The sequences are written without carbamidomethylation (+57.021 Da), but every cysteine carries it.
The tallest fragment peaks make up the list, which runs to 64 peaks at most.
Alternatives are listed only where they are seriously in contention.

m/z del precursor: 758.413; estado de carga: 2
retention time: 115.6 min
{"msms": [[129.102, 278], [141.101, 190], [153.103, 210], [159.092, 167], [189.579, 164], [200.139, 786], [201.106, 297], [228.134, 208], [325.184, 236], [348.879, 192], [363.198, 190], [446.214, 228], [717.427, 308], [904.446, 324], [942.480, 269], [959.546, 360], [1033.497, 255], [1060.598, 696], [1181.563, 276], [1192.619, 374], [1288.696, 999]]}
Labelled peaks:
- 363.198: y3
- 717.427: y6
- 959.546: y8
- 1060.598: y9
- 1288.696: y11
- 228.134: b2
- 325.184: b3
- 200.139: a2
Likeliest peptide: NIPMTLELLQSTR
Confidence in the match: almost certain
Modified residues: none
Formula: C65H114N18O21S
Monoisotopic mass: 1514.8127 Da
Explained intensity: 54%
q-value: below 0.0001
Protein match: Transcription elongation factor A protein 1 (TCEA1, P23193)
Observed mass: 1514.811 Da
Order taken from the database: N1-I2, L6-E7, L8-Q10, S11-R13

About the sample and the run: The specimen is from Homo sapiens. Experimental condition: material: retinal pigment epithelium, organelle-enriched fraction; clinical group: early AMD (Minnesota Grading System stage 2). Digestion enzyme: trypsin. Spectra were acquired on Orbitrap Fusion Lumos.